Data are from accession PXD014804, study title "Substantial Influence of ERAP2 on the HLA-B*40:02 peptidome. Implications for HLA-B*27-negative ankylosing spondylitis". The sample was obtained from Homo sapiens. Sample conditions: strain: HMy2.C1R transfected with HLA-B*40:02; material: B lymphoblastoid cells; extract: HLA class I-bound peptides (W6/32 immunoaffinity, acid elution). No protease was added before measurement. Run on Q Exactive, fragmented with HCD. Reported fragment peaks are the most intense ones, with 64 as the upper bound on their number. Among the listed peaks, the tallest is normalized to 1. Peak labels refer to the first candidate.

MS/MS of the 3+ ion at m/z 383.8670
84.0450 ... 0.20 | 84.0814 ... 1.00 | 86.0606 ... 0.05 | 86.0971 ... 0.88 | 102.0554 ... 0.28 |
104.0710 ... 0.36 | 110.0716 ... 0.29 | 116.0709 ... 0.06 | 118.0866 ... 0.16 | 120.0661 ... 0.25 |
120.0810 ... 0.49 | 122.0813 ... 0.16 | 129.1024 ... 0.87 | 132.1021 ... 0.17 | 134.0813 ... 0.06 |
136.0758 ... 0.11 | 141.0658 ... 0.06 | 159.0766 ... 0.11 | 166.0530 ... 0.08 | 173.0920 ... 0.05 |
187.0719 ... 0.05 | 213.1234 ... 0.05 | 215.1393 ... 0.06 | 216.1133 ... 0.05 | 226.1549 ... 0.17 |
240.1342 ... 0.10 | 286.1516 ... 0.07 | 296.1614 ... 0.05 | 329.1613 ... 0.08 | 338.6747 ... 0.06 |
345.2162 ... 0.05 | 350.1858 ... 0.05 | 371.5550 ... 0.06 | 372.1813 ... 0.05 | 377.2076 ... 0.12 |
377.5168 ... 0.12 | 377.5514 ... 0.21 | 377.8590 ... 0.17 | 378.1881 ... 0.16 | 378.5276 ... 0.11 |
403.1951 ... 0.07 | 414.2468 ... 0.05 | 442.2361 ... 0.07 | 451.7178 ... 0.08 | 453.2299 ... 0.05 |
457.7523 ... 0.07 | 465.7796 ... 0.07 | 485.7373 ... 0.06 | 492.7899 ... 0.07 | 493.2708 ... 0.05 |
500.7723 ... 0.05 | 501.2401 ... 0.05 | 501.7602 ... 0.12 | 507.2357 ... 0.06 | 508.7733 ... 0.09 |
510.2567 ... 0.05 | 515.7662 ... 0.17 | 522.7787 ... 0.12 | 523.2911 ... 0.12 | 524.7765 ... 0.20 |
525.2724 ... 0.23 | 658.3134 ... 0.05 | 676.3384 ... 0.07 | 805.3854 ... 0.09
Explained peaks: 120.0661: y_1+ +T, 345.2162: y_3+ +PK, 501.7602: y_8++, 676.3384: b_5+, 338.6747: b_5++, 805.3854: b_6+ +E, 403.1951: b_6++, 451.7178: b_7++ +P, 515.7662: b_8++ +K, 102.0554: y_1-H2O+, 116.0709: y_2-NH3++, 350.1858: y_6-H2O++, 377.8590: precursor-H2O+++, 378.1881: precursor-NH3+++, 414.2468: int. ERK, 84.0450: imm. E-H2O, 84.0814: imm. K-NH3, 120.0810: imm. F
Proposed peptides:
1) FERKDEPKT, probability 95%
Calculated monoisotopic mass: 1148.5826 Da
Explained intensity: 35%
Neutral mass: 1148.579 Da
Stretches of unproven order: E2-D5